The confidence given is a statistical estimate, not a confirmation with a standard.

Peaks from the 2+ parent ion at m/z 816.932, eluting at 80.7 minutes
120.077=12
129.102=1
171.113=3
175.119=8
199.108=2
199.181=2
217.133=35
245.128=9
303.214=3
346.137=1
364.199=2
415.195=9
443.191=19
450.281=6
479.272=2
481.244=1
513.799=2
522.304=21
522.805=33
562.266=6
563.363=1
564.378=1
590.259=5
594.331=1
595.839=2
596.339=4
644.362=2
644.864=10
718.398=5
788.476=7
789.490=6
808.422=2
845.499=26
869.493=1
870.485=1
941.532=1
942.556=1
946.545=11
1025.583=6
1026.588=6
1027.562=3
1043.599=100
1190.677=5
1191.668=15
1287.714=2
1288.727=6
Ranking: {"(pyro)-QSFPFPTGPQIFKR": "99%"}
Elemental formula: C79H113N19O19; Bonds covered: 10 of 13; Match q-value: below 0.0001
Fragment assignments: y9 at 1043.599 | int FP-CO at 217.133 | y7 at 845.499 | y9^2 at 522.304 | b4 at 443.191 | y8 at 946.545 | a4 at 415.195 | int FP at 245.128 | y1 at 175.119 | y6 at 788.476 | a5 at 562.266 | y9-H2O iso1 at 1026.588 | y3 at 450.281 | y9-H2O at 1025.583 | y10 at 1190.677 | b5 at 590.259 | int PT-CO at 171.113 | y2 at 303.214 | y11^2 at 644.362 | int PT at 199.108 | prec-NH3^2 at 808.422 | y10^2 at 595.839 | y11 at 1287.714 | y4 at 563.363 | b3 at 346.137

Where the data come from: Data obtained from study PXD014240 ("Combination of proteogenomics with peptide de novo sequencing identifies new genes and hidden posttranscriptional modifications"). The sample was sourced from Sordaria macrospora. The sample: strain: R19027 (wild type); genotype: wild type; genome: PRJNA391581; material: mycelium; time: 7 days; medium: BMM liquid medium; method: trypsin digestion, pH 8. The peptides result from digestion with trypsin.